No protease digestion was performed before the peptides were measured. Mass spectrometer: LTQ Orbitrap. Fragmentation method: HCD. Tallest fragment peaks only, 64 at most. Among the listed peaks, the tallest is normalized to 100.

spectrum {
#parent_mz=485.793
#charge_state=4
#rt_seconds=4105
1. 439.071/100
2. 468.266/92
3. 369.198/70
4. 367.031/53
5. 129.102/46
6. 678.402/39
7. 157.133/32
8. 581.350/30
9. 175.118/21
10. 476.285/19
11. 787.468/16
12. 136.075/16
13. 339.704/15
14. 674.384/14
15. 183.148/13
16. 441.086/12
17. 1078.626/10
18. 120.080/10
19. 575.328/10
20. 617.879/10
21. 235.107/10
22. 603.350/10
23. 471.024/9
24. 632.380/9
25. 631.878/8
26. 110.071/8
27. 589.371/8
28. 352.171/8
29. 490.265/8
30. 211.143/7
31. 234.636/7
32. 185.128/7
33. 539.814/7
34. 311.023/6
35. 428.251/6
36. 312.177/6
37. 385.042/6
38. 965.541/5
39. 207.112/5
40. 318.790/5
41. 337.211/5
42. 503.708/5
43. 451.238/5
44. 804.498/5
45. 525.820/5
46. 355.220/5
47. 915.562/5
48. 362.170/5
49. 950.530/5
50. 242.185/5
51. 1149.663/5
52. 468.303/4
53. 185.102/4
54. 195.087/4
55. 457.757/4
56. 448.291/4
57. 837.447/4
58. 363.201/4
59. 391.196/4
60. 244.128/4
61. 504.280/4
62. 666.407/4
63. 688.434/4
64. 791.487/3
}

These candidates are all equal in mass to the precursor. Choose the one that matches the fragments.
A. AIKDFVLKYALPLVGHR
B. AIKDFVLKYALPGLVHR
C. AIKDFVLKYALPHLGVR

Choice A, AIKDFVLKYALPLVGHR. Matched b and y ions: 19 for A, 16 for B and 15 for C.

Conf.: secure, 99%
Fragment annotation: [(110.071, "immonium H"), (120.080, "immonium F"), (136.075, "immonium Y"), (157.133, "a2"), (175.118, "y1"), (183.148, "int LP-28"), (185.102, "y3^2"), (185.128, "b2"), (195.087, "int GH"), (207.112, "int YA-28"), (211.143, "int LP"), (234.636, "y4^2"), (235.107, "int YA"), (242.185, "int IK"), (244.128, "int KD"), (312.177, "y2"), (339.704, "y6^2"), (352.171, "y3-17"), (362.170, "int DFV"), (363.201, "int KYA"), (369.198, "y3"), (391.196, "int KDF"), (428.251, "b4"), (451.238, "y4-17"), (468.266, "y4"), (476.285, "int LKYA"), (490.265, "int KDFV"), (504.280, "int IKDF"), (539.814, "b9^2"), (581.350, "y5"), (631.878, "b11^2"), (632.380, "b11^2 iso1"), (674.384, "b6"), (678.402, "y6"), (787.468, "b7"), (791.487, "y7"), (915.562, "b8"), (1078.626, "b9"), (1149.663, "b10")]